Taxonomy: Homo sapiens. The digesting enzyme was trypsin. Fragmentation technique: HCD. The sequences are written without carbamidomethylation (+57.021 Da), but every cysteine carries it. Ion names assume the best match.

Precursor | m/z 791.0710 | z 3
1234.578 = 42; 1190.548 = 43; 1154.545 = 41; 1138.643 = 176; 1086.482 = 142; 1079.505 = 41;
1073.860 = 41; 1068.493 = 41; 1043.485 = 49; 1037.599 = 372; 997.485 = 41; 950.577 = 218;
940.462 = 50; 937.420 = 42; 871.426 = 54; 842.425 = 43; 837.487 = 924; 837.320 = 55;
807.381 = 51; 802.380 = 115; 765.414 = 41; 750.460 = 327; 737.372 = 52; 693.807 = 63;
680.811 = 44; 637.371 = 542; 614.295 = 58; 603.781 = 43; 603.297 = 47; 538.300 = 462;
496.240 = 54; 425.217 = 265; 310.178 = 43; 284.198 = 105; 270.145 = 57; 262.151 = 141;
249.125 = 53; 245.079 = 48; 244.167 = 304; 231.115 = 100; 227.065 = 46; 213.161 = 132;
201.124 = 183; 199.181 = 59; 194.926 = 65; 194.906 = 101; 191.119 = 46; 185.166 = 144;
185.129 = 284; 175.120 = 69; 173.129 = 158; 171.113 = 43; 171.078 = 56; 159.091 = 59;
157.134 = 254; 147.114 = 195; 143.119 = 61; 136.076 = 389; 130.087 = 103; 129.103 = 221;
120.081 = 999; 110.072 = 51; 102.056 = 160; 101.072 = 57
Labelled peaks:
imm E: 102.056
imm H: 110.072
imm F: 120.081
imm Y: 136.076
int LG-CO: 143.119
int LG: 171.113
int SL-CO: 173.129
y1: 175.120
int LV-CO: 185.166
int SL: 201.124
int LV: 213.161
int ED-H2O: 227.065
int FT-H2O: 231.115
int ED: 245.079
int FT: 249.125
y2: 262.151
y5-H2O 2+: 310.178
y3: 425.217
y4: 538.300
y5: 637.371
y6: 750.460
b14-H2O 2+: 802.380
y7: 837.487
b7: 842.425
y8: 950.577
y9: 1037.599
b9-H2O: 1068.493
b9: 1086.482
y10: 1138.643
Top candidate: [Carbamyl]-EFSHLGKEDFTSLSLVLYSR, 0.60; or EFSHLGK[Carbamyl]EDFTSLSLVLYSR, 0.40
From protein: Vitamin D-binding protein (GC, P02774) | Protein's organism: Homo sapiens | Precursor neutral mass: 2370.191 Da